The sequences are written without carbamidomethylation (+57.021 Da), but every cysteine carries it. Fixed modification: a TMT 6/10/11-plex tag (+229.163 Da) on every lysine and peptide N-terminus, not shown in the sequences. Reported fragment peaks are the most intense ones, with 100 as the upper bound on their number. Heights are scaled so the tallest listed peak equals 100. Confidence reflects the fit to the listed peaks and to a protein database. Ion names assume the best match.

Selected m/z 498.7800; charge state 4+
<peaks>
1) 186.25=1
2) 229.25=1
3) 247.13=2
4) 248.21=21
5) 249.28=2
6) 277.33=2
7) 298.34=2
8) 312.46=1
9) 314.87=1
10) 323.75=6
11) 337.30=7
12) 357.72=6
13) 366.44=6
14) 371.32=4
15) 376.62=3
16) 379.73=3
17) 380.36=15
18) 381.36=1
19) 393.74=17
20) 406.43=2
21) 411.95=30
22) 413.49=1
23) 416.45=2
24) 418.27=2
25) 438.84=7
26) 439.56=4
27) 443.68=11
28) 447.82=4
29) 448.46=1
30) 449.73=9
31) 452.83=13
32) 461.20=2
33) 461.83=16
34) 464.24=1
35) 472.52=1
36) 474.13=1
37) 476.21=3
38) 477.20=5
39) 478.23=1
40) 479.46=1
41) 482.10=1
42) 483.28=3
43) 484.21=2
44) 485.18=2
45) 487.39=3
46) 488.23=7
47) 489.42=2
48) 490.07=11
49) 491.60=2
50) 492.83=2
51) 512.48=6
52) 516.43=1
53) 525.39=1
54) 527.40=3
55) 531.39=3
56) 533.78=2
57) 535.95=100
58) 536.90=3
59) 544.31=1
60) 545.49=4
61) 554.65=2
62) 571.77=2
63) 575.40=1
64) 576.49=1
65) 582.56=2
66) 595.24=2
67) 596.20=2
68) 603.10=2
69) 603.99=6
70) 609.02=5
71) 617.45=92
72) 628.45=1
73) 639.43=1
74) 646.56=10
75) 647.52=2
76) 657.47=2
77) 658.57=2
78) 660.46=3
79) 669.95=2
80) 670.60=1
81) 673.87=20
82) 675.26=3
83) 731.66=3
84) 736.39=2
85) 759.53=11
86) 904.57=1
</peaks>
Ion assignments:
  380.36 b5^2
  393.74 y4^2
  411.95 y8^3
  418.27 b2
  443.68 y5^2
  449.73 y9^3
  452.83 b6-H2O^2
  461.83 b6^2
  531.39 b3
  535.95 y7^2
  603.99 b9^2
  617.45 y8^2
  646.56 b4
  647.52 b4+i
  660.46 b10^2
  673.87 y9^2
  759.53 b5
Best hit: TSLDLYANVIHCK
Certainty: confident
PTMs: only the fixed ones
Elemental formula: C83[13C]8H148N20[15N]2O25S
Theoretical neutral mass: 1991.0916 Da
Share of listed intensity explained: 64%
From protein: Isocitrate dehydrogenase [NAD] subunit gamma 1, mitochondrial (Idh3g, P70404)
Location: 137-149
Taxon: Mus musculus
Residues whose order the peaks leave open: T1-S2, A7-N8, H11-K13

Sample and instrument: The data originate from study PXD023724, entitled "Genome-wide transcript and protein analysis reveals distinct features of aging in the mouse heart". The sample was sourced from Mus musculus. Sample conditions: strain: Diversity Outbred; material: heart; mixed in run: 10 mice of ages 6, 12 and 18 months, both sexes. The digestion used trypsin. MS instrument: Orbitrap Fusion | fragmentation: CID. Expect fragment mass errors of up to 0.5 m/z.